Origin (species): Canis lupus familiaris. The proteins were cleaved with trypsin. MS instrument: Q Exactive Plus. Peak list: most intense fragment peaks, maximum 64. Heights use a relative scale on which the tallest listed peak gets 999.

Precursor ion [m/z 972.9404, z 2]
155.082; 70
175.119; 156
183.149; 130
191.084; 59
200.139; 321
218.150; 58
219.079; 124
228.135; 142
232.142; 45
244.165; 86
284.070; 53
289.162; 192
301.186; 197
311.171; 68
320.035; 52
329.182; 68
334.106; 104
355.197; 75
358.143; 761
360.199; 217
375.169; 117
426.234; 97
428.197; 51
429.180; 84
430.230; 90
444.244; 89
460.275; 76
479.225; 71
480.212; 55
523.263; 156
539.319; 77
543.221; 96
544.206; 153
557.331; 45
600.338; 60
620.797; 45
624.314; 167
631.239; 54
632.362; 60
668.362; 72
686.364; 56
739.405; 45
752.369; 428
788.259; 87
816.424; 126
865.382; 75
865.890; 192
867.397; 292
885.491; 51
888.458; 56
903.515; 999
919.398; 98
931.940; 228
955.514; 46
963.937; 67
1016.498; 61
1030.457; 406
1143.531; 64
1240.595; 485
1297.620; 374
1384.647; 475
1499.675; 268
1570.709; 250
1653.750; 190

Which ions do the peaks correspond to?
y1+ +R at 175.119; y2+ +G at 232.142; y3+ +G at 289.162; y4+ +A at 360.199; y5+ +Y at 523.263; y6+ +T at 624.314; y7+ +Q at 752.369; y8+ +D at 867.397; y9+ +Y at 1030.457; y10+ +I at 1143.531; y11+ +P at 1240.595; y11++ at 620.797; y12+ +G at 1297.620; y13+ +S at 1384.647; y14+ +D at 1499.675; y15+ +A at 1570.709; b2+ +QV at 228.135; b3+ +M(ox) at 375.169; y16-CH4SO+ at 1653.750; b3-CH4SO+ at 311.171; b3-NH3+ at 358.143; b4-H2O+ at 428.197; b4-NH3+ at 429.180; b5-H2O+ at 543.221; b5-NH3+ at 544.206; b6-NH3+ at 631.239; a2+ at 200.139; precursor-H2O++ at 963.937; int. GP at 155.082; int. M(ox)A-CO at 191.084; int. M(ox)A at 219.079; int. M(ox)AD at 334.106; int. SGPI at 355.197

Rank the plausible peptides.
QVM(ox)ADSGPIYDQTYAGGR (99%)

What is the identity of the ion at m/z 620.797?
The signal at m/z 620.797 corresponds to y11++, namely the last 11 residues (PIYDQTYAGGR), charge 2+.

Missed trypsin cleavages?
No missed sites.

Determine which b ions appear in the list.
b2 and b3.